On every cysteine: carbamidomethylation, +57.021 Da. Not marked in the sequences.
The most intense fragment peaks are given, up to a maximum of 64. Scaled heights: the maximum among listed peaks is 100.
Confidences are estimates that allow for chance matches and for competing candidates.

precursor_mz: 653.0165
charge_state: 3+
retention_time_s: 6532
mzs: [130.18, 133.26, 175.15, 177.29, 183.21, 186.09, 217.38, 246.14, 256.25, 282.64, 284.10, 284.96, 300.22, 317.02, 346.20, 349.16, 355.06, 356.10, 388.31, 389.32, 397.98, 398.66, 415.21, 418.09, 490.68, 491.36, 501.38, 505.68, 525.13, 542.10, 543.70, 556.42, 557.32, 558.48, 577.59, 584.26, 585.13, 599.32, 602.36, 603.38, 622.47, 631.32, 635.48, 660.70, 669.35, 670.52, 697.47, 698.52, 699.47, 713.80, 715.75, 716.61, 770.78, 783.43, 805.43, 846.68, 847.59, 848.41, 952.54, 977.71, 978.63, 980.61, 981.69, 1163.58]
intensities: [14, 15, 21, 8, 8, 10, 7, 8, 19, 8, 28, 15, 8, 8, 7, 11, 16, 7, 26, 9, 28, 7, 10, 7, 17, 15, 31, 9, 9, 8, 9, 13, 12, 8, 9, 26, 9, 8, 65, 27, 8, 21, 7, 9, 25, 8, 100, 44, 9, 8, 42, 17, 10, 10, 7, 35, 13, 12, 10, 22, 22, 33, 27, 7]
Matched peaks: y1 175.15; y2 246.14; y3 317.02; y4 388.31; y5 501.38; y6 602.36; y7 715.75; y8 846.68; y9 977.71; y10 1163.58; y11++ 631.32; b5 584.26; b6 697.47; b7++ 397.98; b8 980.61; y3-NH3 300.22; b9++ or a5 556.42; y4 isotope 389.32; b5 isotope 585.13; y6 isotope 603.38; b6 isotope 698.52; y7 isotope 716.61; y8 isotope 847.59
Top candidate: [Carbamyl]-GRVPMLPWMMLTLAAAR
Chance of being right: 60%
Other possibilities: none close

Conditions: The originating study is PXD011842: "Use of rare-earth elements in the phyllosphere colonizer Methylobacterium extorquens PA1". Sample from Methylorubrum extorquens PA1. Recorded for this sample: strain: PA1; material: bacterial cells. enzyme=trypsin. Note that the data were acquired on Orbitrap Fusion with HCD fragmentation. MS2 resolution: low (0.5 m/z tolerance).